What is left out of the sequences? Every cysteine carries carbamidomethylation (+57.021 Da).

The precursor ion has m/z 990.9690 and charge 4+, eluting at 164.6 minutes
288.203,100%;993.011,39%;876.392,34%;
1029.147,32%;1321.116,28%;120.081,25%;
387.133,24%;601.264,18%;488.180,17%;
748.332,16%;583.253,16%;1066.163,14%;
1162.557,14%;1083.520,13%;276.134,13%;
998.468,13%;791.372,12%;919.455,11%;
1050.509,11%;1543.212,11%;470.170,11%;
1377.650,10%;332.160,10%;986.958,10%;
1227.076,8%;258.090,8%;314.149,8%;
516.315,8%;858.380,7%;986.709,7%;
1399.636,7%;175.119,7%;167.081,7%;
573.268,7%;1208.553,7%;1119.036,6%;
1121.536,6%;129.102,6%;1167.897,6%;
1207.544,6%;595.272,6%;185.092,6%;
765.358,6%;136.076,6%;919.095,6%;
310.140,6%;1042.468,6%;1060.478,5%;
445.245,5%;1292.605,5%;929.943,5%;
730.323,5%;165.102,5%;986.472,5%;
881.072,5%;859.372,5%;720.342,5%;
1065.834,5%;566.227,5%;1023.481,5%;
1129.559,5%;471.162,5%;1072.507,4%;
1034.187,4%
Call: CPETLFQPSFIGMESAGIHETTYNSIMKCDIDIR
P(correct): 95%
Alternative assignments: none close
Bond coverage: 22 of 33 | Stretches of unproven order: C1-P2, P8-S9, G17-I18, E20-S25, M27-K28, C29-D30, I31-D32
Interpreted peaks:
288.203,100% y2;993.011,39% ?;876.392,34% b7;
1029.147,32% y27(3+);1321.116,28% y23(2+);120.081,25% Imm-F;
387.133,24% b3;601.264,18% b5;488.180,17% b4;
748.332,16% b6;583.253,16% b5-18;1066.163,14% ?;
1162.557,14% y20(2+);1083.520,13% y18(2+);276.134,13% internal FQ;
998.468,13% y16(2+);791.372,12% y6;919.455,11% ?;
1050.509,11% y8;1543.212,11% y27(2+);470.170,11% b4-18;
1377.650,10% b12;332.160,10% internal PSF;986.958,10% precursor-17(4+) 13C;
1227.076,8% y21(2+);258.090,8% b2;314.149,8% internal PSF-18;
516.315,8% y4;858.380,7% b7-18;986.709,7% precursor-17(4+);
1399.636,7% b25(2+);175.119,7% y1;167.081,7% internal PS-18;
573.268,7% a5;1208.553,7% b22-18(2+);1119.036,6% y19(2+);
1121.536,6% ?;129.102,6% ?;1167.897,6% ?;
1207.544,6% b10;595.272,6% ?;185.092,6% internal PS;
765.358,6% ?;136.076,6% Imm-Y;919.095,6% ?;
310.140,6% ?;1042.468,6% b9-18;1060.478,5% b9;
445.245,5% internal PSFI;1292.605,5% y22(2+);929.943,5% y15(2+);
730.323,5% b6-18;165.102,5% ?;986.472,5% ?;
881.072,5% y23(3+);859.372,5% b7-17;720.342,5% a6;
1065.834,5% ?;566.227,5% ?;1023.481,5% ?;
1129.559,5% ?;471.162,5% ?;1072.507,4% ?;
1034.187,4% ?

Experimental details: Sample species: Homo sapiens. Sample conditions: material: prostate tissue, FFPE radical prostatectomy; extract: whole cell protein extract, FASP digest; method: super-SILAC spike-in, SAX fractionation, Q Exactive. Proteins were subjected to digestion with trypsin. Fragmentation: HCD.